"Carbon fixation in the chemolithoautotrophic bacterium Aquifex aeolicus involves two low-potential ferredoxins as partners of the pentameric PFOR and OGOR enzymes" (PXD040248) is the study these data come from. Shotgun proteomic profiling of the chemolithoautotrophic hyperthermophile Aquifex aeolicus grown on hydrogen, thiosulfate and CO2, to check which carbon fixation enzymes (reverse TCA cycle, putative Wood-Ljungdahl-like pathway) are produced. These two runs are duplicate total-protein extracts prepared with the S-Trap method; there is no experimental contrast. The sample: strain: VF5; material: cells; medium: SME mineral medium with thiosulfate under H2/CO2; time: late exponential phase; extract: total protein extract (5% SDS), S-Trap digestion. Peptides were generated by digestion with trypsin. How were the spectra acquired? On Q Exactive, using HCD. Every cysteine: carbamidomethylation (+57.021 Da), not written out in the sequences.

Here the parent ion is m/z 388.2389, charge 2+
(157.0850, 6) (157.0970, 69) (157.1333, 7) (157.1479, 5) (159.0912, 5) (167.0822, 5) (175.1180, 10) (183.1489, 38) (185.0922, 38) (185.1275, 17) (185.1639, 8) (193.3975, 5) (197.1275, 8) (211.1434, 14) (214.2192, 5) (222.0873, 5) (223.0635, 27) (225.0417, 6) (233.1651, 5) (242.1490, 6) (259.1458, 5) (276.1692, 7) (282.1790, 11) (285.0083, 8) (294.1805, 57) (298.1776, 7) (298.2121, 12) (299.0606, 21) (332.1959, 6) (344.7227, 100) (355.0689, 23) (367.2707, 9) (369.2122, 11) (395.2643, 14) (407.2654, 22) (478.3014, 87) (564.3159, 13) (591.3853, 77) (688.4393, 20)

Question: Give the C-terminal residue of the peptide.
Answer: That is lysine (K).

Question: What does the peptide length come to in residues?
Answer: The peptide has 7 residues.

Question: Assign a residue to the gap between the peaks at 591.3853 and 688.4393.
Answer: Measured gap 97.0540 versus residue mass 97.0528: a match to proline (P).

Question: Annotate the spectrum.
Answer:
* 344.7227 = y6²⁺
* 478.3014 = y4
* 591.3853 = y5
* 157.0970 = a2
* 294.1805 = y2
* 185.0922 = b2
* 183.1489 = internal PI-CO
* 407.2654 = y3
* 688.4393 = y6
* 185.1275 = internal IA
* 211.1434 = internal PI
* 395.2643 = internal PIAL
* 298.2121 = internal IAL
* 369.2122 = b4
* 282.1790 = internal PIA
* 157.1333 = internal IA-CO
* 276.1692 = y2-H2O
* 298.1776 = b3
* 332.1959 = internal ALF
* 167.0822 = b2-H2O

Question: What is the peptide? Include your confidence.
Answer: SPIALFK - 99%

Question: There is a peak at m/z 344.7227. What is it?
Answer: m/z 344.7227 is y6²⁺: the last 6 residues (PIALFK), charge 2+.

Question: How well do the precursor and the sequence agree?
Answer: The m/z should be 388.2393 in theory, so the error is -0.9 ppm.

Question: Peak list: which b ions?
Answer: b2, b3 and b4.

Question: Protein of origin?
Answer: CRISPR-associated protein Cas5 (aq_373, O66696), residues 10 to 16.